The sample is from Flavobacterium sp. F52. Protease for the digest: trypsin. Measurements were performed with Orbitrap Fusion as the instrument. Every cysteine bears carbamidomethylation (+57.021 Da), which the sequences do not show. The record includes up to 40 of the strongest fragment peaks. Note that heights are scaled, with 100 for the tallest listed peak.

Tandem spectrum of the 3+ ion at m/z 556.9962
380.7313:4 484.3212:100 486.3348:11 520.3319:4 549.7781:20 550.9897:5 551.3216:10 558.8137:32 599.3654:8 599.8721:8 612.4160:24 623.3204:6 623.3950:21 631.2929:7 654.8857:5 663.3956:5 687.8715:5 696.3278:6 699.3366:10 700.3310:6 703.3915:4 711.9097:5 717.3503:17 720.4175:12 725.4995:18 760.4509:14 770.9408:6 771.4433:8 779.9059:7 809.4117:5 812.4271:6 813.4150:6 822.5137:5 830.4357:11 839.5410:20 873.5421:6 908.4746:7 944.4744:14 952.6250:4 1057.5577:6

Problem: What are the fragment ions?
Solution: 484.3212 (y4), 612.4160 (y5), 725.4995 (y6), 839.5410 (y7), 952.6250 (y8), 520.3319 (y9^2+), 599.3654 (y11^2+), 663.3956 (y12^2+), 720.4175 (y13^2+), 770.9408 (y14^2+), 717.3503 (b7), 830.4357 (b8), 944.4744 (b9), 1057.5577 (b10), 822.5137 (y7-17), 654.8857 (y12-17^2+), 711.9097 (y13-17^2+), 699.3366 (b7-18), 812.4271 (b8-18), 550.9897 (prec-18^3+), 551.3216 (prec-17^3+), 599.8721 (y11^2+ M+1), 771.4433 (y14^2+ M+1)

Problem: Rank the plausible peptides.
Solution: KTNQGTSINLKPIVR
Match probability: 99%

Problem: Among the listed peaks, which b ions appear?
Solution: b7, b8, b9 and b10.

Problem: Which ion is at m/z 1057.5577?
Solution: The signal at m/z 1057.5577 is annotated b10: the first 10 residues (KTNQGTSINL), charge 1+.

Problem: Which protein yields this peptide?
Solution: DNA-directed RNA polymerase subunit beta (rpoB, A0A444W1D3, Flavobacterium anhuiense), residues 723 to 737.

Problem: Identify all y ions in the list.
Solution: y4, y5, y6, y7, y8, y9, y11, y12, y13 and y14.